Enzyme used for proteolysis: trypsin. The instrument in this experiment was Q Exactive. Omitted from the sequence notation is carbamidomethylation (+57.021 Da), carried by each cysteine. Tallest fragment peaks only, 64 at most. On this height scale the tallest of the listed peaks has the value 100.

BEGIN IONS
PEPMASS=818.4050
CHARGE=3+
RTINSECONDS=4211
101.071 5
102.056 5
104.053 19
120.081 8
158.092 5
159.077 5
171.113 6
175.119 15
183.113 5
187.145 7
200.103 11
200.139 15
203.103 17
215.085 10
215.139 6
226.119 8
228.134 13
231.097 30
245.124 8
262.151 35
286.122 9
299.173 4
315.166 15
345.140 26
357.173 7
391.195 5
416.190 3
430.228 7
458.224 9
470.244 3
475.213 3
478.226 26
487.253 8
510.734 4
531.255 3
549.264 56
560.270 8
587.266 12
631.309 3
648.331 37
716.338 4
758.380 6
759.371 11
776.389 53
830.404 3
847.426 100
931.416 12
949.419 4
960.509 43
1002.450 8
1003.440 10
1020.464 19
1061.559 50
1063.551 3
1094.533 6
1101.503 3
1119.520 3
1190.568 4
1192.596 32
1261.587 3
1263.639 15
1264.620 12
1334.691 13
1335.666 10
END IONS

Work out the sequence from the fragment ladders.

At charge 3+, a precursor m/z of 818.4050 gives a neutral mass of 2452.193 Da.

Series: y; read from: C-terminus; start: water plus a proton (19.018):
y1 175.119: +156.101 = R
y2 262.151: +87.032 = S
y3 391.195: +129.044 = E
y4 478.226: +87.031 = S
y5 549.264: +71.038 = A
y6 648.331: +99.067 = V
y7 776.389: +128.058 = Q
y8 847.426: +71.037 = A
y9 960.509: +113.083 = L/I
y10 1061.559: +101.050 = T
y11 1192.596: +131.037 = M
y12 1263.639: +71.043 = A
What remains between the final y ion and the whole peptide (MH+)? 1189.56 = a stretch that the mass alone does not identify

The b ions, taken from the N-terminus, build up from a proton (1.007):
b2 231.097: +230.090 = maybe E + T, or M + V; order not shown
b3 345.140: +114.043 = N
b4 458.224: +113.084 = L/I
b5 587.266: +129.042 = E
b? 949.419: +362.153 = a stretch that the mass alone does not identify
b? 1020.464: +71.045 = A
b? 1190.568: +170.104 = maybe A + V, or G + L/I; order not shown

Sequence with mass gaps: [230.090]NLE[362.153]A[170.104]AMTLAQVASESR. Any L could be I.

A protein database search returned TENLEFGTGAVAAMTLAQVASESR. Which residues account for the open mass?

TE accounts for the 230.090 gap (calc. 230.090).
FGTG accounts for the 362.153 gap (calc. 362.159).
VA accounts for the 170.104 gap (calc. 170.106).
The peptide's calculated mass is 2452.190 Da.

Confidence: 99%
Ion assignments:
101.071: imm Q
102.056: imm E
104.053: imm M
120.081: imm F
158.092: y1-NH3+
159.077: internal-GT
171.113: internal-AV
175.119: y1+
187.145: internal-TL-CO
200.103: internal-AQ
200.139: internal-NL-CO
203.103: a2+
215.139: internal-TL
228.134: internal-NL
231.097: b2+
245.124: y2-NH3+
262.151: y2+
299.173: internal-AQV
345.140: b3+
391.195: y3+
430.228: a4+
458.224: b4+
478.226: y4+
531.255: y5-H2O+
549.264: y5+
587.266: b5+
631.309: y6-NH3+
648.331: y6+
758.380: y7-H2O+
776.389: y7+
830.404: y8-NH3+
847.426: y8+
931.416: b9-H2O+
949.419: b9+
960.509: y9+
1002.450: b10-H2O+
1003.440: b10-NH3+
1020.464: b10+
1061.559: y10+
1190.568: b12+
1192.596: y11+
1263.639: y12+